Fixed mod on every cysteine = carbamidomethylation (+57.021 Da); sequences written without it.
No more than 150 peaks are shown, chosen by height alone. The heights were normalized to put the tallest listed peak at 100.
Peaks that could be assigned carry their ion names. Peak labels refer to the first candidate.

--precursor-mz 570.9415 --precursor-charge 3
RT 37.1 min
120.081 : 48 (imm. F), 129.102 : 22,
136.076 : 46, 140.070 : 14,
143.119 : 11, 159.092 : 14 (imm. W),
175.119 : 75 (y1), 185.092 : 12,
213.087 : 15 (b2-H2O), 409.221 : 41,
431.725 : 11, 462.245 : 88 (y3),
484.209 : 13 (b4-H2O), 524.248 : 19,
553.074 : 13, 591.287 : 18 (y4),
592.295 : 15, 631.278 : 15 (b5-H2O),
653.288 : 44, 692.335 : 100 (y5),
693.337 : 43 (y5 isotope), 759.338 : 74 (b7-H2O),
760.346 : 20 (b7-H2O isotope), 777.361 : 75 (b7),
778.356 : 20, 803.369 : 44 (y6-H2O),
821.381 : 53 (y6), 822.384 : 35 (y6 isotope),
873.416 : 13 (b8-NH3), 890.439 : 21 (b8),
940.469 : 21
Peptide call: ETDRFAGLETETWR
P(correct): 90%
PTMs: none
Chemical formula: C74H111N21O26
Calculated mass: 1709.8009 Da
Backbone bonds with an ion: 6 of 13
Species: Caulobacter vibrioides
Precursor neutral mass: 1709.803 Da
Order taken from the database: E1-G7, T12-W13

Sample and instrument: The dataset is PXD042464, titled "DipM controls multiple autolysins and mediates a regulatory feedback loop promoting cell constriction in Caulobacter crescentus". Sample source (organism): Caulobacter vibrioides. The protease here was trypsin. Fragmentation: HCD; instrument: Q Exactive Plus.